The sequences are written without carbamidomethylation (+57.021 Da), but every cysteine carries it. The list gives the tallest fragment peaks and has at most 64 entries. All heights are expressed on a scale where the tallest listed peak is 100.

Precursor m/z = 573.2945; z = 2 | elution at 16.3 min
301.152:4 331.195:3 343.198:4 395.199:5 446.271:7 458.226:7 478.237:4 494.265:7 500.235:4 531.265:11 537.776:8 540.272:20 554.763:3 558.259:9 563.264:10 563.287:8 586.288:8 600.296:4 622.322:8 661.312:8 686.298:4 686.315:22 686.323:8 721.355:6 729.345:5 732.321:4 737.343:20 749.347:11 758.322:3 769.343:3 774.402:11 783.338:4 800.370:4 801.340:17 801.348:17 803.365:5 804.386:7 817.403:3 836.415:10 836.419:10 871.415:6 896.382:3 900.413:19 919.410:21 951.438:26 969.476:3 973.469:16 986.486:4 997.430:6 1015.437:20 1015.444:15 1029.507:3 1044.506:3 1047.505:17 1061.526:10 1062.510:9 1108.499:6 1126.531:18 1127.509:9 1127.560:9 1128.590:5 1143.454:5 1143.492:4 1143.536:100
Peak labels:
y6 661.31
y7 +I 774.40
y10^2+ +GDK 537.78
b6 600.30
b7 +E 729.35
b8 +A 800.37
b9 +A 871.42
b10^2+ +Q 500.24
b8-17 783.34
Candidate: AGDKIDEAAQK 0.90
Mods: none
Elemental formula: C47H80N14O19
Error: +1.8 ppm
Matched intensity: 8%
Bond coverage: 8 of 10
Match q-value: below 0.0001
Observed mass: 1144.574 Da
Apparently also in the isolation window: KDVDGAYM[Oxidation]TK [z=2] - b3 343.20, b4 458.23, y4 558.26, y6 686.32, b7 749.35, y7 801.34, b8 896.38, y8 900.41, b9 997.43, y9 1015.44

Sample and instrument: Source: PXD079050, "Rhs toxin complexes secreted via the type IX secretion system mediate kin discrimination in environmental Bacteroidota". Sample origin: Chryseobacterium nematophagum. Recorded for this sample: material: culture supernatant (secreted proteins); time: overnight culture; extract: TCA precipitation. Digestion protease: trypsin. Which instrument? timsTOF HT.